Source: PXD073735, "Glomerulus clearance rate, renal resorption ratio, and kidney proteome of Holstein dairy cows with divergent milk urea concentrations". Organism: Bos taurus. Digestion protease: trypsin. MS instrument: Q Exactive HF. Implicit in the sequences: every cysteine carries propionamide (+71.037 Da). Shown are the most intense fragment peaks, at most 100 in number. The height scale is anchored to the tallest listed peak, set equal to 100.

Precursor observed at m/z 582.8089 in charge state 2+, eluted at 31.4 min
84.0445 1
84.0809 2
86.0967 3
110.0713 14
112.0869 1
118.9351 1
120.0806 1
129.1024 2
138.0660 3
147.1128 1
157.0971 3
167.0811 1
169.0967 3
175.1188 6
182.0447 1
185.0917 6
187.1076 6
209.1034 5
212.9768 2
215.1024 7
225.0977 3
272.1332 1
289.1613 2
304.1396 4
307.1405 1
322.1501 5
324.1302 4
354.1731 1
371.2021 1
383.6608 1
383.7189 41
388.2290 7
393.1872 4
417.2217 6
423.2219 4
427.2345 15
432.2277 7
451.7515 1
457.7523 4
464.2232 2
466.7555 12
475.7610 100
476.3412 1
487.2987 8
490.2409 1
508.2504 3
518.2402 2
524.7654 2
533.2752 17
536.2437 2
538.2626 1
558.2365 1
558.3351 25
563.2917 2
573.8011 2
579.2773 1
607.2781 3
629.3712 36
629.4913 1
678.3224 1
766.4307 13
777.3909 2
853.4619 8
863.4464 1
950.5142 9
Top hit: VDPSHAAVVNR
Confidence in the match: 99%
Modified residues: none
Molecular formula: C49H81N17O16
Theoretical neutral mass: 1163.6047 Da
Precursor mass error: -1.3 ppm
Explained intensity: 86%
Backbone bonds with an ion: 10 of 10
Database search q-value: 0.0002
Taxon: Bos taurus
Observed mass: 1163.603 Da
Termini: one end was not made by the enzyme
Ion assignments:
mz,ion
175.1188,y1+
289.1613,y2+
388.2290,y3+
487.2987,y4+
558.3351,y5+
629.3712,y6+
766.4307,y7+
383.7189,y7++
853.4619,y8+
427.2345,y8++
950.5142,y9+
475.7610,y9++
533.2752,y10++
215.1024,b2+
536.2437,b5+
607.2781,b6+
678.3224,b7+
777.3909,b8+
272.1332,y2-NH3+
371.2021,y3-NH3+
466.7555,y9-H2O++
524.7654,y10-NH3++
518.2402,b5-H2O+
187.1076,a2+
508.2504,a5+
573.8011,precursor-H2O++
157.0971,int(PS-CO)
167.0811,int(PS-H2O)
185.0917,int(PS)
209.1034,int(HA)
225.0977,int(SH)
304.1396,int(PSH-H2O)
322.1501,int(PSH)
393.1872,int(PSHA)
464.2232,int(PSHAA)
563.2917,int(PSHAAV)
110.0713,imm H
112.0869,imm R-NH3